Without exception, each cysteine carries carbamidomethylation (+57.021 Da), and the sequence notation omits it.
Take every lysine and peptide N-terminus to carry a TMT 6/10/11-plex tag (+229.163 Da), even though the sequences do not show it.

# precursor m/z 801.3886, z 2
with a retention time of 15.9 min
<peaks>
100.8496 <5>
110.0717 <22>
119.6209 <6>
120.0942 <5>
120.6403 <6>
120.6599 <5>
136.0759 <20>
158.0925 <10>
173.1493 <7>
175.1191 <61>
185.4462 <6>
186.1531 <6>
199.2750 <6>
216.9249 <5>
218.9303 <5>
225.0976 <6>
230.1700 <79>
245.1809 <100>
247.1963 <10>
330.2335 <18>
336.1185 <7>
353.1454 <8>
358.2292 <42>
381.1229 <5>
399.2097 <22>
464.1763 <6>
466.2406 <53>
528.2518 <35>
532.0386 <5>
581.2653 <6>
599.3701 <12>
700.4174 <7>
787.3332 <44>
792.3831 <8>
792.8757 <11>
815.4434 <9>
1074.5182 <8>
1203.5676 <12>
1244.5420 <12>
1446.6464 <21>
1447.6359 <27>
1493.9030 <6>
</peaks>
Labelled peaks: y1 (175.1191), y3 (399.2097), y4 (528.2518), y7 (787.3332), y11 (1244.5420), b1 (358.2292), b3 (599.3701), b4 (700.4174), b5 (815.4434), b8 (1074.5182), b9 (1203.5676), y1-NH3 (158.0925), a1 (330.2335), precursor-H2O^2 (792.3831), precursor-NH3^2 (792.8757), int HS (225.0976), imm. H (110.0717), intact tag (230.1700)
Proposed peptides:
1. QLQTDSGDEHSR, 99%
Precursor mass error: -1.1 ppm | Cleavages seen: 7 of 11 | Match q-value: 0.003 | From protein: Tetratricopeptide repeat protein 5 (Ttc5, Q5BK48) | Neutral mass: 1600.763 Da | Order not shown by the fragments: L2-Q3, S6-D8, H10-S11

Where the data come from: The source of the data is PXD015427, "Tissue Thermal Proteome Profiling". Sample organism: Rattus norvegicus. Protein cleavage by trypsin. Acquisition: HCD on Q Exactive.